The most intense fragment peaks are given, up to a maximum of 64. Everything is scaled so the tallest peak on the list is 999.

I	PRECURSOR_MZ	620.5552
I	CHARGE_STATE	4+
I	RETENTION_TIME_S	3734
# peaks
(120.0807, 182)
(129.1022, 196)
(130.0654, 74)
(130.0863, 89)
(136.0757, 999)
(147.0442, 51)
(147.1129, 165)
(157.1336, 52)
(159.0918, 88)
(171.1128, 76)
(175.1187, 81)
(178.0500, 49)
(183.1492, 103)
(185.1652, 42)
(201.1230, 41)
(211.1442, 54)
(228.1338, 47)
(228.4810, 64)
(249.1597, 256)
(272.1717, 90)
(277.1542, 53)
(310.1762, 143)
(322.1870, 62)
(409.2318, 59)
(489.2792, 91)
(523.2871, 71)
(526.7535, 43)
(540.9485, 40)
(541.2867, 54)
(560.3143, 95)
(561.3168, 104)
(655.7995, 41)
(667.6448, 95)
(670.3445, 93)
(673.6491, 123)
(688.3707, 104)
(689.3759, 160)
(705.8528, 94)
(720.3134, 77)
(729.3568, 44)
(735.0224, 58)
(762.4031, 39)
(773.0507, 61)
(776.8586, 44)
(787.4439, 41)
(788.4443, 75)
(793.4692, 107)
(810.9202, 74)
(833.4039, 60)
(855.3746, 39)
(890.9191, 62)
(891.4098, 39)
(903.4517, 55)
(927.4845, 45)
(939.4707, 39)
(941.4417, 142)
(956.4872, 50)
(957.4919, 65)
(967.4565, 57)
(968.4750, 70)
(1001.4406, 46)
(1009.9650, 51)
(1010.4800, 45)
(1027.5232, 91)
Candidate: YLALHTDLLEEEARQEEEYK - secure
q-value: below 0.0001
Measured neutral mass: 2478.192 Da
Stretches of unproven order: Y1-L2, A3-L4, A13-E16
Matched peaks: y1-H2O (129.1022) | y1-NH3 (130.0863) | imm Y (136.0757) | y1 (147.1129) | a2 (249.1597) | b2 (277.1542) | y2 (310.1762) | internal ALH (322.1870) | y8(2+) (526.7535) | y10(2+) (655.7995) | y16(3+) (673.6491) | y11(2+) (720.3134) | y18(3+) (735.0224) | y12(2+) (776.8586) | y13(2+) (833.4039) | y14(2+) (890.9191) | b8 (927.4845) | y15(2+) (941.4417) | b16(2+) (956.4872) | y16(2+) (1009.9650)

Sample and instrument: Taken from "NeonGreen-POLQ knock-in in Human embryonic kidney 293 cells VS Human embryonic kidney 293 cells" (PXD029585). Sample from Homo sapiens. Experimental condition: strain: HEK-293T; material: nuclear extract; extract: mNeonGreen-Trap immunoprecipitation. The protease here was trypsin. The fragmentation method was HCD, and the measurements were made on Orbitrap Exploris 480.